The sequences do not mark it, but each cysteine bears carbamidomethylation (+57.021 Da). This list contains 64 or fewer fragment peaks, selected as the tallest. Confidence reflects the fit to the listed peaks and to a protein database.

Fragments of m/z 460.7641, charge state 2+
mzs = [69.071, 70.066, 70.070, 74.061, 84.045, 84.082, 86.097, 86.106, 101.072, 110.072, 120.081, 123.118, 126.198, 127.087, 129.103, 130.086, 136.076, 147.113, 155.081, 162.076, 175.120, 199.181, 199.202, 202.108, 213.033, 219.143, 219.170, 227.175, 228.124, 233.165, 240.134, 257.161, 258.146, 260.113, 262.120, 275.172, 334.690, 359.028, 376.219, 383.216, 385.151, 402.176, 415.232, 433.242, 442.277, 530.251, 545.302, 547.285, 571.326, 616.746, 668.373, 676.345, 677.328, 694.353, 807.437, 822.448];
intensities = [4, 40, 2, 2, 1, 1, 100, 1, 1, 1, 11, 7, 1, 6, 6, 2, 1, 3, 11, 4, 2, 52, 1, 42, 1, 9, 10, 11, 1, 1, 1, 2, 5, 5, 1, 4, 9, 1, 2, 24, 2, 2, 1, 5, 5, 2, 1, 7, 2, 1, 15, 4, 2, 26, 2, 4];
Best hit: IIFNGTQK
ID confidence: near certain
Mods: none; Chemical formula: C42H69N11O12; Calculated mass: 919.5127 Da; Bonds covered: 7 of 7; Protein match: Sterol carrier protein 2 (ScpX, Q9VJ43); Protein positions: 476-483; Organism: Drosophila melanogaster; Measured neutral mass: 919.514 Da
Identified fragments: 86.097 = immonium L/I; 199.181 = a2; 694.353 = y6; 120.081 = immonium F; 227.175 = b2; 547.285 = y5; 129.103 = y1-H2O; 433.242 = y4; 258.146 = y2-NH3; 275.172 = y2; 676.345 = y6-H2O; 147.113 = y1; 376.219 = y3; 807.437 = y7; 130.086 = y1-NH3; 677.328 = y6-NH3; 74.061 = immonium T; 257.161 = y2-H2O; 262.120 = internal FN; 84.082 = immonium K-NH3; 415.232 = y4-H2O; 101.072 = immonium Q; 84.045 = immonium Q-NH3

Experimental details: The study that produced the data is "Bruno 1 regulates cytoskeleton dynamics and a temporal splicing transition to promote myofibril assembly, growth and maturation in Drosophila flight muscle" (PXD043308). Sample origin: Drosophila melanogaster. Recorded for this sample: material: flight muscle. Proteolysis was carried out with trypsin. The measurements used Q Exactive HF as the mass spectrometer and HCD for fragmentation.